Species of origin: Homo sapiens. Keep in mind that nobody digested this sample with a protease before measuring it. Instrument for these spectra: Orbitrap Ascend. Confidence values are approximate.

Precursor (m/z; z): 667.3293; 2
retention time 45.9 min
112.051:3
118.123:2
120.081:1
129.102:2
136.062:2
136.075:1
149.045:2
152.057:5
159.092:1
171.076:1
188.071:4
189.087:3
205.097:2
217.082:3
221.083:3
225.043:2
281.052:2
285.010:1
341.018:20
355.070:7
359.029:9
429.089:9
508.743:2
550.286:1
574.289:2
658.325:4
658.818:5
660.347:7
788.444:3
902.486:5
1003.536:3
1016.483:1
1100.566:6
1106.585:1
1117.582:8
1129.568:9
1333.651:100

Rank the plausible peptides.
SENTNKGRELW
Conf.: very strong, 99%
Also possible: none found

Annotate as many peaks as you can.
159.092 [immonium W], 189.087 [a2], 205.097 [y1], 217.082 [b2], 508.743 [b9^2], 550.286 [y9-H2O^2], 658.325 [prec-H2O^2], 658.818 [prec-NH3^2], 660.347 [y5], 788.444 [y6], 902.486 [y7], 1003.536 [y8], 1016.483 [b9], 1100.566 [y9-NH3], 1117.582 [y9], 1129.568 [b10], 1333.651 [prec]

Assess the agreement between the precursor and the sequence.
m/z (calc) = 667.3284; error = +1.4 ppm.

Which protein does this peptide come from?
Uveal autoantigen with coiled-coil domains and ankyrin repeats (UACA, Q9BZF9), residues 256 to 266.